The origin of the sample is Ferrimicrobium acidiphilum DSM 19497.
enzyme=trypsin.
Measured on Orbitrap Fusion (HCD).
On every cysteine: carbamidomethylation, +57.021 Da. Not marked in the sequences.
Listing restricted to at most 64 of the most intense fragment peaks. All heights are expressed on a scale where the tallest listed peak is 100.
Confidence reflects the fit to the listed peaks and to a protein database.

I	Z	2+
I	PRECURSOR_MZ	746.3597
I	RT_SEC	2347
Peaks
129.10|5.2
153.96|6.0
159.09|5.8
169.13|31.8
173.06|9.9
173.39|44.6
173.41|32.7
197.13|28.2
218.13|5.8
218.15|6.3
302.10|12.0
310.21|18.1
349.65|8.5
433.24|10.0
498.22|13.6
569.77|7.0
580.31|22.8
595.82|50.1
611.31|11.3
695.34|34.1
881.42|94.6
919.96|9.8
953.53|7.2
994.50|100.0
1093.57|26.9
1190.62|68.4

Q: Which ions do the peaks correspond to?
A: y2 218.15, y5 433.24, y6 580.31, y7 695.34, y8 881.42, y9 994.50, y10 1093.57, y11 1190.62, y11²⁺ 595.82, b2 173.06, b3 302.10, b5 498.22, b6 611.31, y1-H2O 129.10, internal PV-CO 169.13, internal PV 197.13, internal PVL 310.21, W immonium 159.09

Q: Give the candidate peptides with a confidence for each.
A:
1. DGEPVLWDFGSAAK 0.99

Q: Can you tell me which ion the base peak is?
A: m/z 994.50 is assigned as y9, that is, the last 9 residues (LWDFGSAAK), charge 1+.

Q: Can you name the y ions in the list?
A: y2, y5, y6, y7, y8, y9, y10 and y11.

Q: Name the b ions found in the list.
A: b2, b3, b5 and b6.